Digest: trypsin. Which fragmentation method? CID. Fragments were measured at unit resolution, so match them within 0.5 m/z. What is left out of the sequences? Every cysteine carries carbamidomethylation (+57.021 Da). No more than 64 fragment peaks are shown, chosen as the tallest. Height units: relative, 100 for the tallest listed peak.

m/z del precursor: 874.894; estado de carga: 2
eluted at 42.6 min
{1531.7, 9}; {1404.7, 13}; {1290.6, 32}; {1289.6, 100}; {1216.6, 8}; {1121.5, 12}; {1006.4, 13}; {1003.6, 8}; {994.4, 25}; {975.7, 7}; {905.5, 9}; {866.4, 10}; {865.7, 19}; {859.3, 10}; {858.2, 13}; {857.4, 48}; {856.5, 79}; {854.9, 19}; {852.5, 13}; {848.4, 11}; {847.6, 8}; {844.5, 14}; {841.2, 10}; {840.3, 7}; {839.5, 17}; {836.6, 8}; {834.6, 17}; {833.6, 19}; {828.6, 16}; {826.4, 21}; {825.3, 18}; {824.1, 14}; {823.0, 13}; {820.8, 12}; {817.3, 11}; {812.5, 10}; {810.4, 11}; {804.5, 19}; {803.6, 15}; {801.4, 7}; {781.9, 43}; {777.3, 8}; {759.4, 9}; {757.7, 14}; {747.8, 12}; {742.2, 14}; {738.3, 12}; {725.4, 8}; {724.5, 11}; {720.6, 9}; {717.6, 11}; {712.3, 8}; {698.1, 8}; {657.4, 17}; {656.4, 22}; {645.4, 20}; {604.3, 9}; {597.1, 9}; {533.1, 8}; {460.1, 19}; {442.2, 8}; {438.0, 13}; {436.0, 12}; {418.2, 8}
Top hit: DASADPADTTSLADAEAK
ID confidence: 0.99
Calculated monoisotopic mass: 1747.7748 Da
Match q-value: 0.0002
Neutral mass: 1747.773 Da
Residues the ladder does not order: D1-A2, A15-E16, A17-K18
Ions assigned:
y_13	1289.6
y_16++	781.9
y_13 iso1	1290.6
b_9-H2O	826.4
y_13++	645.4
prec-H2O++	865.7
b_5	460.1
y_8	804.5
b_9	844.5
y_14	1404.7
y_10	1006.4
y_15++	738.3
y_11	1121.5
y_7	717.6
y_9	905.5
y_12++	597.1
b_16	1531.7
y_6	604.3
b_5-H2O	442.2
b_13	1216.6
y_5	533.1
y_4	418.2